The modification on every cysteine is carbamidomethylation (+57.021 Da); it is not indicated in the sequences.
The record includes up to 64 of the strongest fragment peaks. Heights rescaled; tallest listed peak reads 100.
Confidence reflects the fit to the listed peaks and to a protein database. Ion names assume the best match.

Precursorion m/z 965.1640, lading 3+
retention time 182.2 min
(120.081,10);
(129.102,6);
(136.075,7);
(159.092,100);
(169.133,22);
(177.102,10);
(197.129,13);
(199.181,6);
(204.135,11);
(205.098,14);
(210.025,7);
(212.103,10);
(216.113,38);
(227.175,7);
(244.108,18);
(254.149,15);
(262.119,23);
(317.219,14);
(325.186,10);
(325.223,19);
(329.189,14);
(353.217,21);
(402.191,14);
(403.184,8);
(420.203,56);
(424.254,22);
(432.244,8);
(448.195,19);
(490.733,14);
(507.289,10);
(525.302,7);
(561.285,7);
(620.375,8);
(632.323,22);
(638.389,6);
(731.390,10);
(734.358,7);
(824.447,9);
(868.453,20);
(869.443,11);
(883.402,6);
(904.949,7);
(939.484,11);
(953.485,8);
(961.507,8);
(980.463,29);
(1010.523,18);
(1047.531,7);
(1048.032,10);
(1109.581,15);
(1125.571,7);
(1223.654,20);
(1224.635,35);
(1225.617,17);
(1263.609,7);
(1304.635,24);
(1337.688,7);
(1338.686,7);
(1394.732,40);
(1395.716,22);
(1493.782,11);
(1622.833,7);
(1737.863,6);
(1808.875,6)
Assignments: 159.092 immonium W | 420.203 a4 | 1394.732 y14 | 1224.635 y12 | 262.119 b3 | 169.133 int PV-CO | 424.254 int PVGVA | 632.323 y6 | 353.217 int PVGV | 868.453 y8 | 1223.654 y25²⁺ | 448.195 b4 | 244.108 b3-H2O | 1010.523 y10 | 254.149 int PVG | 1109.581 y11 | 317.219 y3 | 205.098 b2 | 197.129 int PV | 939.484 y9 | 204.135 y2 | 1493.782 y15 | 869.443 y17²⁺ | 731.390 y7 | 1048.032 y21²⁺+i | 120.081 immonium F | 177.102 a2 | 432.244 y4 | 961.507 y19²⁺ | 1622.833 y16 | 561.285 y5 | 1338.686 y13+i | 525.302 int PVGVAT | 904.949 y18²⁺ | 1337.688 y13 | 1125.571 y23²⁺ | 1047.531 y21²⁺ | 129.102 y1-H2O | 1808.875 y18 | 1737.863 y17
Call: GFGWPVGVATLADEVGIDVAAHVAEDLGK
Assignment confidence: almost certain
Mods: none | Chemical formula: C131H201N33O41 | Share of listed intensity explained: 69% | Backbone bonds with an ion: 23 of 28 | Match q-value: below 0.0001 | Precursor neutral mass: 2892.470 Da | Order not shown by the fragments: G1-F2, P5-V6, G7-V8, A9-T10, G28-K29

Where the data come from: Organism of origin: Dreissena rostriformis bugensis. Sample conditions: material: digestive gland. Proteins were digested with trypsin. Data were collected on Q Exactive HF-X.